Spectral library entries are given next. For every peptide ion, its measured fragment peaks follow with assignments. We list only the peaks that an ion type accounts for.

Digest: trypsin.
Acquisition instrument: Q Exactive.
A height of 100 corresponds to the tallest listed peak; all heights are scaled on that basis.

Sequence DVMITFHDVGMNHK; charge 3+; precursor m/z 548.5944
1185.55,2% "y10"
937.43,4% "y8"
800.37,8% "y7"
586.28,4% "y5"
386.18,3% "TFH internal"
346.18,2% "MIT internal"
285.13,2% "FH internal"
284.17,4% "y2"
253.09,4% "HD internal"
245.13,4% "MI internal"
217.14,25% "MI-CO internal"
215.14,8% "IT internal"
215.10,19% "b2"
187.14,2% "IT-CO internal"
187.11,100% "a2"
147.11,14% "y1"
130.09,4% "y1-NH3"
129.10,16% "y1-H2O"
120.08,19% "imm F"
Reliability: confident, 99%

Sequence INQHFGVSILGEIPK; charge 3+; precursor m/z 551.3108
978.52,4% "b9-H2O"
883.44,10% "b8"
865.43,16% "b8-H2O"
856.51,4% "y8"
796.41,4% "b7"
697.34,4% "b6"
656.40,25% "y6"
640.32,4% "b5"
543.31,37% "y5"
493.25,5% "b4"
413.24,4% "ILGE internal"
385.24,4% "y7²⁺"
380.17,4% "NQH internal"
357.25,9% "y3"
300.16,15% "LGE internal"
244.17,100% "y2"
228.13,2% "b2"
227.18,2% "IL internal"
226.16,15% "y2-H2O"
211.14,3% "IP internal"
201.12,28% "SI internal"
183.15,9% "IP-CO internal"
183.11,4% "SI-H2O internal"
173.13,40% "SI-CO internal"
171.11,9% "LG internal"
147.11,17% "y1"
130.09,10% "y1-NH3"
129.10,28% "y1-H2O"
120.08,33% "imm F"
Reliability: confident, 99%